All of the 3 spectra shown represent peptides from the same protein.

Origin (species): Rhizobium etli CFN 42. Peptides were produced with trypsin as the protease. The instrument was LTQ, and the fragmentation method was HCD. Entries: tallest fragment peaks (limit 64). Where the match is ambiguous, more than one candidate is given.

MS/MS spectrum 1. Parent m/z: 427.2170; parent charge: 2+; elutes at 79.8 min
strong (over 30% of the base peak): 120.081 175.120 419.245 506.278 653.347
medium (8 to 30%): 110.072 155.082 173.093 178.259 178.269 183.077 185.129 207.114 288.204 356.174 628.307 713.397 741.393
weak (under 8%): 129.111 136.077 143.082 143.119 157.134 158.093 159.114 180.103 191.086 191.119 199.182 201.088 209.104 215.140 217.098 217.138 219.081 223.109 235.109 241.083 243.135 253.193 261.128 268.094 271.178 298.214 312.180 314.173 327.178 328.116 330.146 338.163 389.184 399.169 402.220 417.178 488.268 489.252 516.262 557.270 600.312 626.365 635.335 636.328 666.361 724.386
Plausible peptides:
1. EAFSMIR	firm, 99%
Annotation: 120.08 -> imm F, 158.09 -> y1-NH3, 173.09 -> a2, 175.12 -> y1, 183.08 -> b2-H2O, 191.09 -> int(SM-CO), 201.09 -> b2, 207.11 -> int(FS-CO), 217.10 -> int(FS-H2O), 219.08 -> int(SM), 235.11 -> int(FS), 271.18 -> y2-NH3, 288.20 -> y2, 327.18 -> y5²⁺, 330.15 -> b3-H2O, 402.22 -> y3-NH3, 417.18 -> b4-H2O, 419.25 -> y3, 488.27 -> y4-H2O, 489.25 -> y4-NH3, 506.28 -> y4, 635.34 -> y5-H2O, 653.35 -> y5, 724.39 -> y6

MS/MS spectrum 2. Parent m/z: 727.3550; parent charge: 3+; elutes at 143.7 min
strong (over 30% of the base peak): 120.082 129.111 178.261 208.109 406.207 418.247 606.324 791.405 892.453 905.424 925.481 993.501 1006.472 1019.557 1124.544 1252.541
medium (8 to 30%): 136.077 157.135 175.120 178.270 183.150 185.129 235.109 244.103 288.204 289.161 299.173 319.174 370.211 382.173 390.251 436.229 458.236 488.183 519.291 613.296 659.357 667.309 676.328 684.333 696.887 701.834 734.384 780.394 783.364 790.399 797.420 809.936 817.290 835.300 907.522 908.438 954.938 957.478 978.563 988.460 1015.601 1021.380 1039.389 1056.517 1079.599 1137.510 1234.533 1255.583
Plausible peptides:
1. LANAQDALQMMTTGQSLSGSR	firm, 99%
Annotation: 157.14 -> a2, 175.12 -> y1, 185.13 -> b2, 299.17 -> b3, 319.17 -> y3, 370.21 -> b4, 406.21 -> y4, 519.29 -> y5, 606.32 -> y6, 613.30 -> b6, 667.31 -> b7-NH3, 684.33 -> b7, 734.38 -> y7, 780.39 -> b8-NH3, 791.41 -> y8, 797.42 -> b8, 892.45 -> y9, 925.48 -> b9, 993.50 -> y10, 1056.52 -> b10, 1124.54 -> y11, 1255.58 -> y12

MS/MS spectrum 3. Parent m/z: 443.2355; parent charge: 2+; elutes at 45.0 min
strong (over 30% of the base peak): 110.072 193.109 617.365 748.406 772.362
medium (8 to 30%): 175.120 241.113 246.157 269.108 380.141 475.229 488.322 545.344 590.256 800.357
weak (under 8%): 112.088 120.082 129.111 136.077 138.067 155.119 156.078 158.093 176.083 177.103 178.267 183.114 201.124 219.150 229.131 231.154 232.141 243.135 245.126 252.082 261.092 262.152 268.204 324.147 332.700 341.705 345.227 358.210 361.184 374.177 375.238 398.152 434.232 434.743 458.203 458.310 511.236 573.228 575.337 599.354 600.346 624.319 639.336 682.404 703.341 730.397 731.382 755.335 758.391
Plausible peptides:
1. HMELISR	firm, 99%
Annotation: 110.07 -> imm H, 112.09 -> imm R-NH3, 158.09 -> y1-NH3, 175.12 -> y1, 183.11 -> int(IS-H2O), 201.12 -> int(IS), 241.11 -> a2, 243.14 -> int(EL), 245.13 -> y2-NH3, 261.09 -> int(ME), 262.15 -> y2, 269.11 -> b2, 358.21 -> y3-NH3, 374.18 -> int(MEL), 375.24 -> y3, 380.14 -> b3-H2O, 398.15 -> b3, 434.23 -> precursor-H2O²⁺, 488.32 -> y4, 511.24 -> b4, 599.35 -> y5-H2O, 617.37 -> y5, 624.32 -> b5, 730.40 -> y6-H2O, 731.38 -> y6-NH3, 748.41 -> y6

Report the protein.
Enoyl-CoA hydratase protein (fadB2, Q2KCQ9).

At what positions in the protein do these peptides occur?
LANAQDALQMMTTGQSLSGSR (170-190), EAFSMIR (297-303), HMELISR (582-588).

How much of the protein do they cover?
In residues: 35 of 738, or 5%.